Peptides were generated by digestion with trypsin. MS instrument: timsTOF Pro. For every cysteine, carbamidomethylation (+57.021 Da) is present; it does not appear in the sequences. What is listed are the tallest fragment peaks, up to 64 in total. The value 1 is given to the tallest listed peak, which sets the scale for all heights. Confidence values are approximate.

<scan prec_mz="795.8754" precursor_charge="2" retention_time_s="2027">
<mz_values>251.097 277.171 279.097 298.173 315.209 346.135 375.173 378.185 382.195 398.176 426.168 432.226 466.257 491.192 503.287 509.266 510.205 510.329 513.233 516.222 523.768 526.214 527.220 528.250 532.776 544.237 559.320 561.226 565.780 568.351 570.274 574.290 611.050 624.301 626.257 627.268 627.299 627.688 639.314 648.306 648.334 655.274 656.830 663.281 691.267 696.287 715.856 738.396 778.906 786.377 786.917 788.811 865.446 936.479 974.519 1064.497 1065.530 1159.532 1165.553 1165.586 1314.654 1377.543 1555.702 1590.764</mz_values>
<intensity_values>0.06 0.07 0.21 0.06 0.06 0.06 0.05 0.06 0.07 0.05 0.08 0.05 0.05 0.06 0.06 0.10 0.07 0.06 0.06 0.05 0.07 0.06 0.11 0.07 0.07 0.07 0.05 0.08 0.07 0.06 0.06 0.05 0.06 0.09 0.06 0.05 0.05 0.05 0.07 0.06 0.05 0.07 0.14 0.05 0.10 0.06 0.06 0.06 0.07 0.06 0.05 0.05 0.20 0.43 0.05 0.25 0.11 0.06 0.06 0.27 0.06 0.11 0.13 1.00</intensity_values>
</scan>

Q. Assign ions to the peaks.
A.
y5 509.266
y6 +D 624.301
y8 +QI 865.446
y9 +A 936.479
y10^2+ +Q 532.776
y11 +T 1165.586
y12^2+ +F 656.830
b2 +YD 279.097
b3 +F 426.168
b4 +T 527.220
b5 +Q 655.274
y10-H2O^2+ 523.768
y11-H2O^2+ 574.290
y12-NH3^2+ 648.306
a3 398.176

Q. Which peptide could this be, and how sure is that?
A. YDFTQAQIDAYGAK (99%)